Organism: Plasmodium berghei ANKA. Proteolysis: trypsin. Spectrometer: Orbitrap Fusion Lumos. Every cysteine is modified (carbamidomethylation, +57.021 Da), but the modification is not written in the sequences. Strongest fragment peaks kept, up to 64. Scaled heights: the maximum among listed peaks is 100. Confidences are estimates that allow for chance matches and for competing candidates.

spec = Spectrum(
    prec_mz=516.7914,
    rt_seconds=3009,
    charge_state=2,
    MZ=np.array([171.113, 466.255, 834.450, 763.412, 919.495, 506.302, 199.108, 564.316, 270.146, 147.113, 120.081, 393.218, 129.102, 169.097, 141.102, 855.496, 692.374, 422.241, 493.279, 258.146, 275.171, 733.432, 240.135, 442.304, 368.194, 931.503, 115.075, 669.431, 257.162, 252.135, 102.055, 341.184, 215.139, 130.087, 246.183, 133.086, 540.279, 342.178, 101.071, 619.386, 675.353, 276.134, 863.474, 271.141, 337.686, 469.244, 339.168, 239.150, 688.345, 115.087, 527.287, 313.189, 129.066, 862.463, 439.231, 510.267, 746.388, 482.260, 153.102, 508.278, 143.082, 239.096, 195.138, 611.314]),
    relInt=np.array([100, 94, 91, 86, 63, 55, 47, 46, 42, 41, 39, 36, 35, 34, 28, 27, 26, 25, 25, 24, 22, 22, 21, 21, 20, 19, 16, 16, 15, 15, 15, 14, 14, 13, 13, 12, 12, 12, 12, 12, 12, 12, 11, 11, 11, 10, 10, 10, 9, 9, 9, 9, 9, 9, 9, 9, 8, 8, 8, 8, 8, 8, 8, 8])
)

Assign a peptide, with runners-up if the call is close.
LGENIIM[Oxidation]VK
Confidence: secure, 99%

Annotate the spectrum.
102.055 [Imm-E] | 129.102 [y1-H2O+] | 130.087 [y1-NH3+] | 147.113 [y1+] | 153.102 [b2-H2O+] | 171.113 [b2+] | 246.183 [y2+] | 393.218 [y3+] | 442.304 [y4-CH4SO+] | 506.302 [y4+] | 508.278 [precursor-NH3++] | 527.287 [b5+] | 619.386 [y5+] | 669.431 [y6-CH4SO+] | 733.432 [y6+] | 855.496 [y8-CH4SO+] | 919.495 [y8+]

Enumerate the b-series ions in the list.
b2 and b5.

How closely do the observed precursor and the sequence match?
Calculation gives m/z 516.7915, hence an error of -0.3 ppm.

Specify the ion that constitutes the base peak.
Peak at m/z 171.113, assigned b2+: the first 2 residues (LG), charge 1+.

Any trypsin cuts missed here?
No.